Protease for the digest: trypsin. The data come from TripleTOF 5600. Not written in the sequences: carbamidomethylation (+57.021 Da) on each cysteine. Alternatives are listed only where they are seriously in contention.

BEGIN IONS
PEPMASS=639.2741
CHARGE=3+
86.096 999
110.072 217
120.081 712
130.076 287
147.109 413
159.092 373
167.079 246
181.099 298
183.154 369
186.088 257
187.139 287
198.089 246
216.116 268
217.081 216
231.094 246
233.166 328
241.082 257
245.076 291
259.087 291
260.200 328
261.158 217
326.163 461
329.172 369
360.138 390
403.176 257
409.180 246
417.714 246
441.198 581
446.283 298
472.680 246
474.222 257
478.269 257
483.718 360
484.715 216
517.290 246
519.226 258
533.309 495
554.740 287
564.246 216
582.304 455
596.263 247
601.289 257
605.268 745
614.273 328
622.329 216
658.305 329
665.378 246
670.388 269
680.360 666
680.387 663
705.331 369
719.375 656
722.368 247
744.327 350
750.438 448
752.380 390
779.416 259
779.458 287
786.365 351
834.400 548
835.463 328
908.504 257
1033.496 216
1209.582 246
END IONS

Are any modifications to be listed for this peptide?
Nope.

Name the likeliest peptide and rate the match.
SETEEMGDEEVFSWLK - 0.99

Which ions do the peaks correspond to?
260.200 (y2 +LK), 446.283 (y3 +W), 533.309 (y4 +S), 680.387 (y5 +F), 779.458 (y6 +V), 908.504 (y7 +E), 1209.582 (y10 +GDE), 217.081 (b2 +SE), 86.096 (imm. L/I), 120.081 (imm. F), 159.092 (imm. W)

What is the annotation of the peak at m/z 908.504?
The peak at m/z 908.504 comes from y7, that is, the last 7 residues (EVFSWLK), charge 1+.

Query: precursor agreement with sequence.
theoretical_mz=639.2804; error=-9.8 ppm.